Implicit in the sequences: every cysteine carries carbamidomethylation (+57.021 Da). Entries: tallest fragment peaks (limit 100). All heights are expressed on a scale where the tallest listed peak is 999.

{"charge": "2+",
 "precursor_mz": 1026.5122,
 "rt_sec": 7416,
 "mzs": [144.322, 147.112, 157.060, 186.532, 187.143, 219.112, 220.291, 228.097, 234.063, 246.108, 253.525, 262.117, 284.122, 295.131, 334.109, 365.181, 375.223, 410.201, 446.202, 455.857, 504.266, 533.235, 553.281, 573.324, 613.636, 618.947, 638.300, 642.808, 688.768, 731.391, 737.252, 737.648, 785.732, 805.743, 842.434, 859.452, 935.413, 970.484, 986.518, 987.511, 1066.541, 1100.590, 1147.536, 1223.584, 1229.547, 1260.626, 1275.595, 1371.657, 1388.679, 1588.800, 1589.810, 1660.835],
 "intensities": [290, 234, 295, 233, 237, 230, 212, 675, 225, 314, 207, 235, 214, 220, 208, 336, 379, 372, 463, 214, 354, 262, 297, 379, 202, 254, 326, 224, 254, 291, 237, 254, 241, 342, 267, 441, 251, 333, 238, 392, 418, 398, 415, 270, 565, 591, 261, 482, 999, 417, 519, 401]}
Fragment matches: {"y(1)": 147.112, "y(3)": 375.223, "y(4)": 504.266, "y(6)": 731.391, "y(7)": 859.452, "y(8)": 987.511, "y(9)": 1100.590, "y(10)": 1260.626, "y(11)": 1388.679, "y(13)": 1588.800, "b(3)": 246.108, "y(8)-17": 970.484, "y(11)-17": 1371.657, "b(2)-18": 157.060, "b(3)-18": 228.097, "b(5)-18": 446.202, "b(6)-18": 533.235, "int AF": 219.112, "y(13) M+1": 1589.810}
Rank 1: SSAFASIQCLQQNLEEVK
Posterior probability: 90%
Could also be: none in contention
Molecular formula: C87H142N24O31S | Calculated monoisotopic mass: 2050.9994 Da | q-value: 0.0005 | Residues whose order the peaks leave open: S1-A3, F4-A5, S6-I7, N13-L14, E16-V17

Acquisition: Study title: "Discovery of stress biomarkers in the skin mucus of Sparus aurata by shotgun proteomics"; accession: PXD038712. Organism(s): Sparus aurata. The sample: material: skin mucus; treatment: hypoxia. The peptides come from proteins digested with trypsin. Recorded on Q Exactive.